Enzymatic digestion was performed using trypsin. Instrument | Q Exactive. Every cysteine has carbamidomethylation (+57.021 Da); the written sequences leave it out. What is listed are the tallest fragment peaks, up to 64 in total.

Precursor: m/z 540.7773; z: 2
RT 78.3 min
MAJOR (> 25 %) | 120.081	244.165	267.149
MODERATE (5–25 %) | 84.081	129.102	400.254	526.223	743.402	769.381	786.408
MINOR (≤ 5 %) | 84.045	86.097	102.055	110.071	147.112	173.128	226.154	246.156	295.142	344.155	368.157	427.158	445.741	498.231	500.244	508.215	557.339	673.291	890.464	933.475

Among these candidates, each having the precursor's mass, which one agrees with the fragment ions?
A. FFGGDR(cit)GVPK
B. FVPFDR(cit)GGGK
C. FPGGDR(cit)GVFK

Choose A, FFGGDR(cit)GVPK. b and y ions matched: 7 for A, 2 for B and 2 for C.

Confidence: 0.90
Peak assignments: [(147.112, "y1"), (244.165, "y2"), (400.254, "y4"), (557.339, "y5"), (786.408, "y8"), (933.475, "y9"), (295.142, "b2"), (129.102, "y1-H2O"), (226.154, "y2-H2O"), (769.381, "y8-NH3"), (267.149, "a2"), (84.081, "imm K-NH3"), (120.081, "imm F")]